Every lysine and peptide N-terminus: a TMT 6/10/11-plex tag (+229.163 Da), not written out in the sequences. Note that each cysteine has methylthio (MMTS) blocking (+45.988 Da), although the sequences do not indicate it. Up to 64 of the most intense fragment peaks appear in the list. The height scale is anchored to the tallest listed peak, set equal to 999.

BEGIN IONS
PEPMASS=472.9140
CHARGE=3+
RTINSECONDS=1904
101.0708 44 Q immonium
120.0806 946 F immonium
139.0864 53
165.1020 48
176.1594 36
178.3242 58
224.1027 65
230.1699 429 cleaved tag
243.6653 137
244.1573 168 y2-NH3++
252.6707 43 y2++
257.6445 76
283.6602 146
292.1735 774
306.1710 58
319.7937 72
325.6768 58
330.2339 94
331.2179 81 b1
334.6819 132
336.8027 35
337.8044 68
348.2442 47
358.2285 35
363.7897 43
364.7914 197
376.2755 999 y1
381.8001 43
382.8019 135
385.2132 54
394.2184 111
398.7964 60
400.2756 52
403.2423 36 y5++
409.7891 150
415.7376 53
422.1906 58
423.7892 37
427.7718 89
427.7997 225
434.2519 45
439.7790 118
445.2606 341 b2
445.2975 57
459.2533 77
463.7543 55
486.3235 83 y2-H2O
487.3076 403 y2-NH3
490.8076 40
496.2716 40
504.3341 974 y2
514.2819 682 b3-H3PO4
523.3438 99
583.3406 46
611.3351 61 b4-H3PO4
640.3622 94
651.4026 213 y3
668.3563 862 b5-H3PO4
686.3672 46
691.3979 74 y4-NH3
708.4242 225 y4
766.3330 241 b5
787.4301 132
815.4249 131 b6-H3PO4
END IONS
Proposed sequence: TNS(ph)PGFQK
Conf.: 99%
Runners-up: nothing close
Modifications: phosphorylation on S3; Elemental formula: C54[13C]8H100N13[15N]2O20P; Precursor error: -1.0 ppm; Share of listed intensity explained: 63%; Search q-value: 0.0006; Protein: RNA-binding protein 26 (Rbm26, Q6NZN0); Species: Mus musculus; Observed mass: 1415.720 Da; Order not shown by the fragments: none

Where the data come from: Source organism: Mus musculus. Sample details: strain: C57BL/6J; material: quadriceps muscle; extract: TiO2 phosphopeptide enrichment (acetyl-lysine flow-through); sex: female; mixed groups: young, aged, aged + Corylin, pooled reference. The digest was prepared with trypsin. Instrument: Orbitrap Fusion Lumos.